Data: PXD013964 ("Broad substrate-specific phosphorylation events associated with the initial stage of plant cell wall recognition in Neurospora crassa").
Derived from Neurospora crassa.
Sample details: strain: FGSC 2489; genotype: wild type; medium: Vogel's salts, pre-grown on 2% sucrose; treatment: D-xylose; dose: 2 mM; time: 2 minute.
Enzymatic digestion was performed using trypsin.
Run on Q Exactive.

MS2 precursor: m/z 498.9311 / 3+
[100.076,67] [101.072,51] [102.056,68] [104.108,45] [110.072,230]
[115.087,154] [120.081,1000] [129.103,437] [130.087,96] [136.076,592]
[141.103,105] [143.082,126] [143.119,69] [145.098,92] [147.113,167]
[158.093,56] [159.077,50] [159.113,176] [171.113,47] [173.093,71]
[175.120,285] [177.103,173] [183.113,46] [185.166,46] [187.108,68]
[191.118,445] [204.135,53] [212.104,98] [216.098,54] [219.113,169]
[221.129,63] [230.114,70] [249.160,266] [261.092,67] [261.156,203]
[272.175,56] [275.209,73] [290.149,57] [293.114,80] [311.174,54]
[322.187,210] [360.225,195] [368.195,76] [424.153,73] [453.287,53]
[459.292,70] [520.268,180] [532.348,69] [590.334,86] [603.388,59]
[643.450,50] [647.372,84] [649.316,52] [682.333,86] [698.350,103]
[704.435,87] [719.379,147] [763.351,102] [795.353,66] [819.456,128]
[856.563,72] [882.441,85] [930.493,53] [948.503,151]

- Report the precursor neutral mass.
  From (m/z − 1.00728) × 3 we get 1493.771 Da.

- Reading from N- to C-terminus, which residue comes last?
  Lysine, i.e. K.

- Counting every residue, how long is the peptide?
  Residues: 15.

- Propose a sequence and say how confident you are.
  {"AFAASVEDTASGLKK": "confident"}

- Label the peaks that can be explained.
  147.11 y1, 275.21 y2, 532.35 y5, 603.39 y6, 704.44 y7, 819.46 y8, 948.50 y9, 219.11 b2, 290.15 b3, 129.10 y1-18, 130.09 y1-17, 930.49 y9-18, 191.12 a2, 212.10 int AAS-18, 216.10 int ASG, 230.11 int AAS, 102.06 imm. E, 120.08 imm. F

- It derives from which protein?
  Sorting nexin-4 (vsp-5, Q7SGV1), residues 304 to 318.

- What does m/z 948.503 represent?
  The annotation at m/z 948.503 is y9, which stands for the last 9 residues (EDTASGLKK), charge 1+.

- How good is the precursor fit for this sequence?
  Since the calculated m/z is 498.9315, the error works out to -0.7 ppm.

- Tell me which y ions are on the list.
  y1, y2, y5, y6, y7, y8 and y9.